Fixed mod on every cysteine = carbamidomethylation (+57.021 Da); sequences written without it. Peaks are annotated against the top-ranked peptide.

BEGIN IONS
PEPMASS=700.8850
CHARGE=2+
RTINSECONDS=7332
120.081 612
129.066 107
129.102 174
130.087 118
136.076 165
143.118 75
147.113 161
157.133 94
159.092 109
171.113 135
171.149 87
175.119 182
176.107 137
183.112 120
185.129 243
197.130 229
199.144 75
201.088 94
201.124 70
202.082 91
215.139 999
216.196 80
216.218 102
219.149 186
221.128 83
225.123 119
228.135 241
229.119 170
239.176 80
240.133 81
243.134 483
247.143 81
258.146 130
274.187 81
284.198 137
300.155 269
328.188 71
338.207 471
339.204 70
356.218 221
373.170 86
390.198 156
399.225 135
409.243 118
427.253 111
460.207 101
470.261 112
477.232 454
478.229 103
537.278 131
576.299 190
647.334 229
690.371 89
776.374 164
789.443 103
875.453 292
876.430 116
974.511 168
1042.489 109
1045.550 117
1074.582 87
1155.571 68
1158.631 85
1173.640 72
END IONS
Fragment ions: y1-H2O (129.10) | y1-NH3 (130.09) | int AV-CO (143.12) | y1 (147.11) | int LA-CO (157.13) | int AV (171.11) | int VV-CO (171.15) | int LA (185.13) | int VV (199.14) | int EA (201.09) | int VE-CO (201.12) | int SN (202.08) | a2 (215.14) | b2-H2O (225.12) | int VE (229.12) | b2 (243.13) | y2-H2O (258.15) | int LAV (284.20) | int VEA (300.16) | int VVE (328.19) | b3-H2O (338.21) | b3 (356.22) | y3-NH3 (373.17) | y3 (390.20) | int AVVE (399.23) | b4-H2O (409.24) | b4 (427.25) | y4-NH3 (460.21) | y4 (477.23) | y5 (576.30) | y6 (647.33) | y7 (776.37) | y8 (875.45) | y9 (974.51) | y10 (1045.55) | y11 (1158.63)
Peptide: EILAVVEAVSNEK
Confidence: 99%
Chemical formula: C61H105N15O22 | Monoisotopic mass: 1399.7559 Da | Bond coverage: 10 of 12 | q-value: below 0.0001 | Order not shown by the fragments: E1-I2, N11-E12

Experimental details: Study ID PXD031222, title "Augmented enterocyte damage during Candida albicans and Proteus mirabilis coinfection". Organisms in this study: Candida albicans and Proteus mirabilis HI4320. The sample: strain: HI4320; medium: KBM cell culture medium; treatment: none (unconditioned medium); time: 5 h. enzyme=trypsin. Instrument of acquisition: Q Exactive HF.